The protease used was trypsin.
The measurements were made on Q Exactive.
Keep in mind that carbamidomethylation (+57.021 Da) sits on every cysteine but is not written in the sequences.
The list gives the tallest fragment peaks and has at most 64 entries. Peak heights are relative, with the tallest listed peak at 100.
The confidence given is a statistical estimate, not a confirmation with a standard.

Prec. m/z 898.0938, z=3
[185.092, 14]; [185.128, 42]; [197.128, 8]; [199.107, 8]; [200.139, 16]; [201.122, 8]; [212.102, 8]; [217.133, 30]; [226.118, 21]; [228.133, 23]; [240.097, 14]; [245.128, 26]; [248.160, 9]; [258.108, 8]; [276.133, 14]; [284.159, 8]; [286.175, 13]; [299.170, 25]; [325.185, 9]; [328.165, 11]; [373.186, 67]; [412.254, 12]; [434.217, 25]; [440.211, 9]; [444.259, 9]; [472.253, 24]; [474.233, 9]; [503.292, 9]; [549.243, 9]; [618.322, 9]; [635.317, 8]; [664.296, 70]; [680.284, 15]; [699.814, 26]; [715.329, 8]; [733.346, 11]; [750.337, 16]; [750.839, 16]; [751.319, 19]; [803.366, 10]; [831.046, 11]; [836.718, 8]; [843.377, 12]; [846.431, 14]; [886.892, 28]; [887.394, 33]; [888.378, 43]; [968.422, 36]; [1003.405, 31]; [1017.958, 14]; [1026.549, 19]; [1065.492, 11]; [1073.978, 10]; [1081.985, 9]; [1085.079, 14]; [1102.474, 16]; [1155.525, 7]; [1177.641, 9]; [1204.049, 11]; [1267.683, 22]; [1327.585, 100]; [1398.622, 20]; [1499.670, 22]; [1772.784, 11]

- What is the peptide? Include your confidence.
    IATPFQVYSWTAPQVDHAMDCVR | 0.99

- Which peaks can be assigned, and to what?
  b2 at 185.128, internal TP at 199.107, internal QV-CO at 200.139, internal PF-CO at 217.133, internal PQ at 226.118, internal QV at 228.133, internal PF at 245.128, internal FQ at 276.133, b3 at 286.175, internal PQV at 325.185, internal PFQ at 373.186, y3 at 434.217, internal PQVD at 440.211, internal PFQV at 472.253, internal TPFQ at 474.233, y4 at 549.243, internal PFQVY at 635.317, y11++ at 664.296, y5 at 680.284, y12++ at 699.814, y13++ at 750.337, y13++ M+1 at 750.839, y6 at 751.319, y21+++ at 836.718, y14++ at 843.377, y15++ at 886.892, y15++ M+1 at 887.394, y7 at 888.378, y16++ at 968.422, y8 at 1003.405, y17++ at 1017.958, y18++ at 1081.985, y9 at 1102.474, y19++ at 1155.525, y20++ at 1204.049, y11 at 1327.585, y12 at 1398.622, y13 at 1499.670, y15 at 1772.784